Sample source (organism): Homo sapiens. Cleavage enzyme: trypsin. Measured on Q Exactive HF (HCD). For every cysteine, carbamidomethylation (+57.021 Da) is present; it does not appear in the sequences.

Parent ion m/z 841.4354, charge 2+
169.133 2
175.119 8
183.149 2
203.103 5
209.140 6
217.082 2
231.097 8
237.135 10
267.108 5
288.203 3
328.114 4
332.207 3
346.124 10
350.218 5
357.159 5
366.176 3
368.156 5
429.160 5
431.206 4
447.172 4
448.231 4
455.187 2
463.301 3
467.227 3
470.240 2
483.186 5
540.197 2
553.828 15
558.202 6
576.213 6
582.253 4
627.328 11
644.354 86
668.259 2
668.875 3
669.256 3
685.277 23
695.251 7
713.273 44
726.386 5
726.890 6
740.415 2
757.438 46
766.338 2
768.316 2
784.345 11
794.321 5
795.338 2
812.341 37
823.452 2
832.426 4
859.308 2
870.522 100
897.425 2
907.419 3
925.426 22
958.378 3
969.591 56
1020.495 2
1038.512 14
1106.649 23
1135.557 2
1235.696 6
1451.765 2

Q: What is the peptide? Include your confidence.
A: TEDTEHVIIPVCLR
Confidence in the match: near certain

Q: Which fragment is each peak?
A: 870.522 (y7), 644.354 (y5), 969.591 (y8), 757.438 (y6), 713.273 (b6), 812.341 (b7), 1106.649 (y9), 685.277 (a6), 925.426 (b8), 553.828 (y9^2), 1038.512 (b9), 784.345 (a7), 627.328 (y5-17), 237.135 (int(HV)), 346.124 (b3), 231.097 (b2), 175.119 (y1), 576.213 (b5), 558.202 (b5-18), 1235.696 (y10), 209.140 (int(HV-28)), 726.890 (y12^2 isotope), 357.159 (int(PVC)), 429.160 (b4-18), 350.218 (int(HVI)), 203.103 (a2), 368.156 (int(TEH)), 483.186 (int(DTEH)), 267.108 (int(EH)), 726.386 (y12^2), 447.172 (b4), 431.206 (y3-17), 448.231 (y3), 328.114 (b3-18), 832.426 (p-18^2), 467.227 (int(TEHV)), 463.301 (int(HVII)), 668.875 (y11^2), 288.203 (y2), 366.176 (int(EHV)), 907.419 (b8-18), 217.082 (int(DT)), 470.240 (int(IPVC)), 1451.765 (y12), 1020.495 (b9-18), 740.415 (y6-17), 1135.557 (b10), 897.425 (a8)

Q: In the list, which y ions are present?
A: y1, y2, y3, y5, y6, y7, y8, y9, y10, y11 and y12.

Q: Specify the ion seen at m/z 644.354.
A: The peak at m/z 644.354 is assigned to y5, which represents the last 5 residues (PVCLR), charge 1+.